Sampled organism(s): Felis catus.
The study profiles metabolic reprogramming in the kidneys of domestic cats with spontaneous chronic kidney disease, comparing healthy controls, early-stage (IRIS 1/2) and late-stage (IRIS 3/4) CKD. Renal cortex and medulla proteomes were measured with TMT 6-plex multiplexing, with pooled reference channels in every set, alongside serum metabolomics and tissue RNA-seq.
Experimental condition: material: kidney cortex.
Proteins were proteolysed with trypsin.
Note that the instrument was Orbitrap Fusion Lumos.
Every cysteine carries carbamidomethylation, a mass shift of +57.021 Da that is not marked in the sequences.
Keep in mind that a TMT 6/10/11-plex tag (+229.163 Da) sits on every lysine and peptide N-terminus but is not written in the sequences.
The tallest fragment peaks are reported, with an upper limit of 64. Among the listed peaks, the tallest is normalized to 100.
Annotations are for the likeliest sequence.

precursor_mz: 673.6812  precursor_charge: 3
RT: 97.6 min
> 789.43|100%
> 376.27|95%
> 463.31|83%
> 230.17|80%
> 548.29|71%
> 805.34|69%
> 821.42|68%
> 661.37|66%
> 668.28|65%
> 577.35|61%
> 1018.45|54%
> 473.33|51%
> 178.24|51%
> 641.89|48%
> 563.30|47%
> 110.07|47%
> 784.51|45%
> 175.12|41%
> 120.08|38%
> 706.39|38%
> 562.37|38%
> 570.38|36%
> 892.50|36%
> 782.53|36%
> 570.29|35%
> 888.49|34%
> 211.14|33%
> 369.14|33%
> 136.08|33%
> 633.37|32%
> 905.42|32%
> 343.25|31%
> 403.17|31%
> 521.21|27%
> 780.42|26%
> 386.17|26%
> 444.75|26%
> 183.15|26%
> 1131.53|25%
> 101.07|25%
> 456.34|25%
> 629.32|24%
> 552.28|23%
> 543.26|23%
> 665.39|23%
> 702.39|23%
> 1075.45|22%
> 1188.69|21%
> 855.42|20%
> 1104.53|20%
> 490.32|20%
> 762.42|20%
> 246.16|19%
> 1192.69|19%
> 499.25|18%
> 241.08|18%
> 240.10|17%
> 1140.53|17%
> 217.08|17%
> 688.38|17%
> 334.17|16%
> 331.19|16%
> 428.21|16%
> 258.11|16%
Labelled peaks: 175.12 y_1 +R, 521.21 y_4 +GCE, 668.28 y_5 +F, 805.34 y_6 +H, 403.17 y_6^2, 1018.45 y_8 +NV, 1131.53 y_9 +L, 548.29 b_4, 661.37 b_5 +L, 789.43 b_6 +Q, 888.49 b_7 +V, 633.37 a_5, 101.07 imm. Q, 110.07 imm. H, 120.08 imm. F, 230.17 tag ion
Best match: SSSGLQVLNVHFGCER - 0.99
Mass error: +0.6 ppm
Matched intensity: 35%
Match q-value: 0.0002
Protein: Amine oxidase (AOC1, A0ABI7XRB1)
Species: Felis catus
Observed mass: 2018.022 Da
Order taken from the database: S1-G4, N9-V10, G13-E15